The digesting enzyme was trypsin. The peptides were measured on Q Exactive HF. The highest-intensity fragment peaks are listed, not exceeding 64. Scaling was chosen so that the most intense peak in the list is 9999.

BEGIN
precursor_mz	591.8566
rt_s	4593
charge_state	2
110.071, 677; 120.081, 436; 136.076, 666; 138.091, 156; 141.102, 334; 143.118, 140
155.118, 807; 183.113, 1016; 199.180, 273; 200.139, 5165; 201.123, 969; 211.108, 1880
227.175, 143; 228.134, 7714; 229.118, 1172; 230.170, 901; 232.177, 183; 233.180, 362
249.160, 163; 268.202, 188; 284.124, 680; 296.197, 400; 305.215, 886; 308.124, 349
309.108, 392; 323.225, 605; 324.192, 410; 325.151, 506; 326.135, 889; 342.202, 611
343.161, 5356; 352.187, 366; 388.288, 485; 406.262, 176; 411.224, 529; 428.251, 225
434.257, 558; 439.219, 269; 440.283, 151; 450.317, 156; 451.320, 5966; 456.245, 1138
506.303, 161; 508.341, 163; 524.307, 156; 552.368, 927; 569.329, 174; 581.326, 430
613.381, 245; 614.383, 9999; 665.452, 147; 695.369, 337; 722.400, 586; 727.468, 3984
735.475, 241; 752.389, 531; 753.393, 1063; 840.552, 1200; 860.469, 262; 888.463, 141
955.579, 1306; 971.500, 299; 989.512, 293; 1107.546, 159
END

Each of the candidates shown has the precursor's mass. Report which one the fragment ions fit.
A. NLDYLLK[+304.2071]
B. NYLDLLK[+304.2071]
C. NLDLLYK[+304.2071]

Which one? C, NLDLLYK[+304.2071]. Matches (b and y ions) = 5 for A, 1 for B and 9 for C.

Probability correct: 0.98
Ion assignments:
y2 614.383
b2 228.134
y1 451.320
b3 343.161
a2 200.139
y3 727.468
b2-NH3 211.108
y5 955.579
y4 840.552
int. LD 229.118
b4 456.245
int. LD-CO 201.123
b3-NH3 326.135
intact tag 305.215
imm. Y 136.076
int. LDL 342.202
b3-H2O 325.151
int. LL-CO 199.180
b4-NH3 439.219
a4 428.251
b5 569.329
int. LL 227.175